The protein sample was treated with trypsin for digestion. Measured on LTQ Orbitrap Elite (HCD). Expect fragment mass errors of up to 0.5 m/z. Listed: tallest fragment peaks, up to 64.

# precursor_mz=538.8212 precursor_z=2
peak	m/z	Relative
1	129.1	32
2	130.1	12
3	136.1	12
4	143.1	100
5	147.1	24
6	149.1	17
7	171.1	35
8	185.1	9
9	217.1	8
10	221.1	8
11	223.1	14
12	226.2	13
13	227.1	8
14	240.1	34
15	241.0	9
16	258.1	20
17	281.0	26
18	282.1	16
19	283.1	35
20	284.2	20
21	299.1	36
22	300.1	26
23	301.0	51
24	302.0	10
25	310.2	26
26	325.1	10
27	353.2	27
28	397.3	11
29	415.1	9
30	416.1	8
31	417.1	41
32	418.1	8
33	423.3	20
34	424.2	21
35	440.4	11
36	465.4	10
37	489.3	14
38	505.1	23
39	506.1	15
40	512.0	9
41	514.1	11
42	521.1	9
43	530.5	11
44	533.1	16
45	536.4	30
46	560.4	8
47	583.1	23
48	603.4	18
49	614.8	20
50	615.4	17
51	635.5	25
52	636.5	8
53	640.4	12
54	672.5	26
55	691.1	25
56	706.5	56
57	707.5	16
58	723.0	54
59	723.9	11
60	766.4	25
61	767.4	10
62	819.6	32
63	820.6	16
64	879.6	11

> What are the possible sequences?
1. EQIAVILYK, 0.99

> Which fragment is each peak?
129.1: y1-H2O+; 136.1: immonium Y; 147.1: y1+; 240.1: b2-H2O+; 258.1: b2+; 310.2: y2+; 353.2: b3-H2O+; 423.3: y3+; 424.2: b4-H2O+; 536.4: y4+; 635.5: y5+; 636.5: y5+ isotope; 706.5: y6+; 707.5: y6+ isotope; 819.6: y7+; 820.6: y7+ isotope